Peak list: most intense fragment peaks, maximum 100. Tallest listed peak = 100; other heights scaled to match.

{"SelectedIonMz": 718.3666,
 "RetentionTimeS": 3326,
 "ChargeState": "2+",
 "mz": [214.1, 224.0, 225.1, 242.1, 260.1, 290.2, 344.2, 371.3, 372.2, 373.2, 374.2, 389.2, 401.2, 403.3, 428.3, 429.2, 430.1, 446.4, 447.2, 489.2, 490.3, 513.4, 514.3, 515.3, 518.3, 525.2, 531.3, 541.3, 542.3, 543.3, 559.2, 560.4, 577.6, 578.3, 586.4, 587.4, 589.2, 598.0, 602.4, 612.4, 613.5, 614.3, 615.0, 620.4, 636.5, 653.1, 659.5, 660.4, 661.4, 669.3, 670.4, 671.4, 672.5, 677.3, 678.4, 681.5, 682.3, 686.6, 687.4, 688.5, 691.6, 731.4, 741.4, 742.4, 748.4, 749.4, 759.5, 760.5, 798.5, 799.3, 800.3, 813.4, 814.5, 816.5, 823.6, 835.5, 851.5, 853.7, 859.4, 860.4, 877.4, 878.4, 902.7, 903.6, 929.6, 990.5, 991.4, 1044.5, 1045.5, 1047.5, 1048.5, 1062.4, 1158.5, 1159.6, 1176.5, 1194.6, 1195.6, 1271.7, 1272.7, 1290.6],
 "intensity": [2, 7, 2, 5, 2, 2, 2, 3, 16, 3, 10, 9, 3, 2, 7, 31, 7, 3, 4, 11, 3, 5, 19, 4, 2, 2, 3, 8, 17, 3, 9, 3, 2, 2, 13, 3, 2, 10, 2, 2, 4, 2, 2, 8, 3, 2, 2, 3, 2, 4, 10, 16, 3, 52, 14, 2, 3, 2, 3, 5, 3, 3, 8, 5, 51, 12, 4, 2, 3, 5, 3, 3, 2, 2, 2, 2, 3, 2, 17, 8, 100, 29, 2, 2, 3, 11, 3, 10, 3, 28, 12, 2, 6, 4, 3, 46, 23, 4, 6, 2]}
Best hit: QLFGIEAGMDNLK - 0.99
Molecular formula: C63H102N16O20S; Calculated mass: 1434.7177 Da; Precursor mass error: +0.7 ppm; Matched intensity: 79%; Cleavages seen: 10 of 12; Protein: Rho-GTPase-activating protein RGD2 (RGD2, P43556); Stretches of unproven order: Q1-L2, L12-K13
Annotated peaks:
260.1 y2
374.2 y3
489.2 y4
620.4 y5
677.3 y6
748.4 y7
877.4 y8
990.5 y9
1047.5 y10
1194.6 y11
598.0 y11(2+)
389.2 b3
446.4 b4
559.2 b5
688.5 b6
759.5 b7
816.5 b8
1062.4 b10
602.4 y5-H2O
859.4 y8-H2O
1290.6 y12-NH3
224.0 b2-H2O
371.3 b3-H2O
372.2 b3-NH3
428.3 b4-H2O
429.2 b4-NH3
541.3 b5-H2O
542.3 b5-NH3
670.4 b6-H2O
671.4 b6-NH3
741.4 b7-H2O
799.3 b8-NH3
1044.5 b10-H2O
1158.5 b11-H2O
214.1 a2
531.3 a5
373.2 b3-NH3 M+1
430.1 b4-NH3 M+1
490.3 y4 M+1
543.3 b5-NH3 M+1
560.4 b5 M+1
672.5 b6-NH3 M+1
678.4 y6 M+1
749.4 y7 M+1
760.5 b7 M+1
800.3 b8-NH3 M+1
878.4 y8 M+1
991.4 y9 M+1
1048.5 y10 M+1
1195.6 y11 M+1

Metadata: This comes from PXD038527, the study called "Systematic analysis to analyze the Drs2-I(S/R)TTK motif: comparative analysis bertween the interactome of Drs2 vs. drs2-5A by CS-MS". This sample is of Saccharomyces cerevisiae origin. Recorded for this sample: material: cells; treatment: DSSO crosslinking 2.5 mM; extract: GFP-Trap pull-down. The peptides result from digestion with trypsin. Precursors were fragmented using CID; instrument: LTQ Orbitrap Velos. Fragment masses are of low resolution, good to about 0.5 m/z.